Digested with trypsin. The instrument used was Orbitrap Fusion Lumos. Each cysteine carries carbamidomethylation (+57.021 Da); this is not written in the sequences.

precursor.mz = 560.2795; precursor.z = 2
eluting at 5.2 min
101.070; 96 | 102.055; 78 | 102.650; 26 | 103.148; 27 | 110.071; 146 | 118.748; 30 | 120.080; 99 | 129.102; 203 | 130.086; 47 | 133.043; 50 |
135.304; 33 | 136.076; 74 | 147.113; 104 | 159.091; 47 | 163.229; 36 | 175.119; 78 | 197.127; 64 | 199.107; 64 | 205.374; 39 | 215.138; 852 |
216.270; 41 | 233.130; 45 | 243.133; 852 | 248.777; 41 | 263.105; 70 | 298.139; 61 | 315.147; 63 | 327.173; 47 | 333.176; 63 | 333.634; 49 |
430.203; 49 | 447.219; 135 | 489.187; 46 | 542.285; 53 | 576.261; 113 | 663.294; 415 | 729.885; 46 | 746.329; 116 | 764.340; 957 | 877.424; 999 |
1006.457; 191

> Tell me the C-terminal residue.
The residue is lysine (K).

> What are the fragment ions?
877.424 = y8, 764.340 = y7, 215.138 = a2, 243.133 = b2, 663.294 = y6, 129.102 = y1-18, 1006.457 = y9, 447.219 = y4, 746.329 = y7-18, 576.261 = y5, 147.113 = y1, 102.055 = immonium E, 333.176 = y3, 130.086 = y1-17

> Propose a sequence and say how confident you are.
LEITSENGEK, probability 0.99